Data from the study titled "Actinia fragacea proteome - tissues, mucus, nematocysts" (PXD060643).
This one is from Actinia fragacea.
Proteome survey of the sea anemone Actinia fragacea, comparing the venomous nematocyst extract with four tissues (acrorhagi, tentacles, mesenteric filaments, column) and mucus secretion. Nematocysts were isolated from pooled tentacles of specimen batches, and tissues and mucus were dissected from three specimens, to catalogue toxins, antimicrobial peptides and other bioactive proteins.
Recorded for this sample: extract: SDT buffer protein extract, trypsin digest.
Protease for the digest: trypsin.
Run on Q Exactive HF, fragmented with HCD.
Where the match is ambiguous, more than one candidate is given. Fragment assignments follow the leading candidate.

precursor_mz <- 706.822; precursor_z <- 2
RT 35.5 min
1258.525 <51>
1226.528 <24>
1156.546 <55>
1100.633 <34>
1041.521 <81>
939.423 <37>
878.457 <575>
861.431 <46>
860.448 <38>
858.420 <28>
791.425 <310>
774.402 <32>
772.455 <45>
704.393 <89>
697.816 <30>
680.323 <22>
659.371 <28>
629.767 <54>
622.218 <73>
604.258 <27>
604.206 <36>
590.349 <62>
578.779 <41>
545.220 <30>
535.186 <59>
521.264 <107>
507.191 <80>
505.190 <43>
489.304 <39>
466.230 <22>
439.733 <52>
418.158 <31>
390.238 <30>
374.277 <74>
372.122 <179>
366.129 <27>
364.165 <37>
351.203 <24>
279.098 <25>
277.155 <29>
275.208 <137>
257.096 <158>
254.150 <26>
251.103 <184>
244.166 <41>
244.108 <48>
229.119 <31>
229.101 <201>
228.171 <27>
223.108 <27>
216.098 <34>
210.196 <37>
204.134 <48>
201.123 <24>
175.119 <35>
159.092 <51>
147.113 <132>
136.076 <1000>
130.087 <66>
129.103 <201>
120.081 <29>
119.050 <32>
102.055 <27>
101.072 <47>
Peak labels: 147.113: y1, 275.208: y2, 374.277: y3, 489.304: y4, 590.349: y5, 704.393: y6, 791.425: y7, 878.457: y8, 439.733: y8^2, 1041.521: y9, 521.264: y9^2, 1156.546: y10, 578.779: y10^2, 257.096: b2, 372.122: b3, 535.186: b4, 622.218: b5, 129.103: y1-H2O, 130.087: y1-NH3, 774.402: y7-NH3, 860.448: y8-H2O, 861.431: y8-NH3, 604.206: b5-H2O, 229.101: a2, 507.191: a4, 697.816: p-H2O^2, 201.123: internal LD-CO, 216.098: internal NT, 223.108: internal YS-CO, 228.171: internal VK, 229.119: internal LD, 251.103: internal YS, 279.098: internal DY, 366.129: internal DYS, 418.158: internal SNTD, 136.076: immonium Y
Plausible peptides:
* C(pyrocam)LDYSSNTDVKK [leaning]
Neutral mass: 1411.629 Da